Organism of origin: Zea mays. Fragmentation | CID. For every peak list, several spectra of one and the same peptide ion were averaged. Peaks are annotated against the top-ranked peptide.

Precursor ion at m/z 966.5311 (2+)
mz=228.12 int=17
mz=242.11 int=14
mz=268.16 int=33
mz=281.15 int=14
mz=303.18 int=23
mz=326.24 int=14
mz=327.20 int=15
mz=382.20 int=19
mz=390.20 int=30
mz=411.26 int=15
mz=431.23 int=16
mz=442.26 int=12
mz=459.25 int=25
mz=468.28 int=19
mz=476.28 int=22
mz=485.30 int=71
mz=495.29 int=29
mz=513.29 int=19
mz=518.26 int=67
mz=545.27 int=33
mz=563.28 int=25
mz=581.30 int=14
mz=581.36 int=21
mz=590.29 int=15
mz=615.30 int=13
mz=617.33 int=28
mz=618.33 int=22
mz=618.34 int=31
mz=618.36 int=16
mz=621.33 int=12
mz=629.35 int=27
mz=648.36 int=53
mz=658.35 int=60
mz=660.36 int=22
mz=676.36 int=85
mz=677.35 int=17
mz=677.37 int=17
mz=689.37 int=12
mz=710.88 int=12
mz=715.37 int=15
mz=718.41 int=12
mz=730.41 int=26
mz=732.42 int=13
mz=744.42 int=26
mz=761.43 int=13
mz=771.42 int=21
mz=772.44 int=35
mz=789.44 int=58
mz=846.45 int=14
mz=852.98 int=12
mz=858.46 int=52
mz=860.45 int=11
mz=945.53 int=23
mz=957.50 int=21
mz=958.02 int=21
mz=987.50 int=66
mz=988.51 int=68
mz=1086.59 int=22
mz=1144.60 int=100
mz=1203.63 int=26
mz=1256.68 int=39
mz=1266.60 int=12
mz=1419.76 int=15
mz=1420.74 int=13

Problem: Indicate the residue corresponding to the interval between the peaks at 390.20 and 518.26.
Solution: The gap equals 128.06 and corresponds to glutamine (Q), which has a residue mass of 128.06.

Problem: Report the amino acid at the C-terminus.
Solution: Arginine [R].

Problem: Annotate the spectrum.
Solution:
y2	303.18
y3	390.20
y4	518.26
y5	617.33
y6	730.41
y7	858.46
y8	987.50
y9	1086.59
y11	1256.68
y12	1419.76
b6	513.29
b7	676.36
b8	789.44
b9	846.45
b10	945.53
y10-H2O^2	563.28
b3-H2O	268.16
b5-H2O	382.20
b6-H2O	495.29
b7-H2O	658.35
b8-H2O	771.42
a6	485.30
a7	648.36
prec-H2O^2	957.50
prec-NH3^2	958.02
y5 iso1	618.33
b7 iso1	677.37
y8 iso1	988.51

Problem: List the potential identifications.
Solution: ATIGGLYIGVEQLVQSQR (0.99)

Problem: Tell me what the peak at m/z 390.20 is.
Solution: At m/z 390.20 the ion is y3, which denotes the last 3 residues (SQR), charge 1+.

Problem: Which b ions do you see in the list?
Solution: b6, b7, b8, b9 and b10.